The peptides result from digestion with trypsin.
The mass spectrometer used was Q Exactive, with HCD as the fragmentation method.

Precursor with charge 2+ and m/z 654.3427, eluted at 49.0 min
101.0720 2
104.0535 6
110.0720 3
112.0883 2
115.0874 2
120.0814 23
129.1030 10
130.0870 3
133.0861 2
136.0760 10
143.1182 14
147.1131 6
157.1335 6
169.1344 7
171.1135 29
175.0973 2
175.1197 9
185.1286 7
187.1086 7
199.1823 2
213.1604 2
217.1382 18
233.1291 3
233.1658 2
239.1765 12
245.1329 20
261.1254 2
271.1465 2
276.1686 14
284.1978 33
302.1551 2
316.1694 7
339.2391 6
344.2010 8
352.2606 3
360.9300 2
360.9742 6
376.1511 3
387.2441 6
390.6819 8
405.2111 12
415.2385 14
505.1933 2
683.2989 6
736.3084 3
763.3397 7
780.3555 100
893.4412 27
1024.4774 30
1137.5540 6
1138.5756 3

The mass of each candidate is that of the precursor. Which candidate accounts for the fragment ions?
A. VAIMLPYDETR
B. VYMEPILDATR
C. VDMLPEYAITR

Option: A; peptide: VAIMLPYDETR.

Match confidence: 99%
What each peak is:
* 175.1197 = y1
* 276.1686 = y2
* 405.2111 = y3
* 683.2989 = y5
* 780.3555 = y6
* 390.6819 = y6(2+)
* 893.4412 = y7
* 1024.4774 = y8
* 171.1135 = b2
* 284.1978 = b3
* 415.2385 = b4
* 143.1182 = a2
* 387.2441 = a4
* 157.1335 = internal-AI-28
* 185.1286 = internal-AI
* 217.1382 = internal-IM-28
* 233.1291 = internal-PY-28
* 245.1329 = internal-IM
* 261.1254 = internal-PY
* 316.1694 = internal-AIM
* 376.1511 = internal-PYD
* 505.1933 = internal-PYDE
* 104.0535 = Imm-M
* 112.0883 = Imm-R-17
* 136.0760 = Imm-Y